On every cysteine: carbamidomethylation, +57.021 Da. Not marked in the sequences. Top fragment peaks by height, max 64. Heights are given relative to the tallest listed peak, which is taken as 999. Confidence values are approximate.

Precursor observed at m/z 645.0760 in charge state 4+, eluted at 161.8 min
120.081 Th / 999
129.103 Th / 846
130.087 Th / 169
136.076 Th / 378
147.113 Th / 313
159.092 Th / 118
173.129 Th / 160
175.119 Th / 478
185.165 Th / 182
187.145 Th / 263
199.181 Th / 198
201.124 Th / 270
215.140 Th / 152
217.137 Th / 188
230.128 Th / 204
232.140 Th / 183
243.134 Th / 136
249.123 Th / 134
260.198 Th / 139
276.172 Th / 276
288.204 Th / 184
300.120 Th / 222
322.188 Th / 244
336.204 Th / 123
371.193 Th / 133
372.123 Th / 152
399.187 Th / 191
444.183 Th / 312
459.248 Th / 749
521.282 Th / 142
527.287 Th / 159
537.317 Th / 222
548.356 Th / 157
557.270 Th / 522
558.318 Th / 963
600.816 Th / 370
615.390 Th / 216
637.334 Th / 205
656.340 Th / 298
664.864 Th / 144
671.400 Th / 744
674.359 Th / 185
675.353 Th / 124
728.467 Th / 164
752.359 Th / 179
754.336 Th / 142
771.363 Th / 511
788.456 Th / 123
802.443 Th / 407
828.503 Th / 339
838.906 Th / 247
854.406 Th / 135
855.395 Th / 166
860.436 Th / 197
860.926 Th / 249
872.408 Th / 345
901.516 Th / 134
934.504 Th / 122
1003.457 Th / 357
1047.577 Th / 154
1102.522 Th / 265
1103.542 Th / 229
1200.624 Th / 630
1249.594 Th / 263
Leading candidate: [Carbamyl]-REDIVDTMVFKPSDVMLVHFR, probability 99%
Theoretical neutral mass: 2576.2879 Da
Explained intensity: 59%
Bond coverage: 16 of 20
Protein: Ataxin-2-like protein (ATXN2L, Q8WWM7)
Peak labels: 120.08 immonium F, 175.12 y1, 230.13 y3²⁺, 276.17 int FK, 300.12 int PSD, 322.19 y2, 336.20 y5²⁺, 399.19 int PSDV, 444.18 b3, 459.25 y3, 557.27 b4, 558.32 y4, 600.82 y10²⁺, 656.34 b5, 664.86 y11²⁺, 671.40 y5, 674.36 y17³⁺, 754.34 b6-NH3, 771.36 b6, 802.44 y6, 838.91 b14²⁺, 854.41 b7-H2O, 855.40 b7-NH3, 872.41 b7, 901.52 y7, 1003.46 b8, 1102.52 b9, 1200.62 y10, 1249.59 b10

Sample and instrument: organism=Homo sapiens. Experimental condition: run type: fraction series; strain: HEK293; material: cells; dose: 250 µg peptide; fraction: 03. The proteins were cleaved with trypsin. Fragmentation technique: HCD.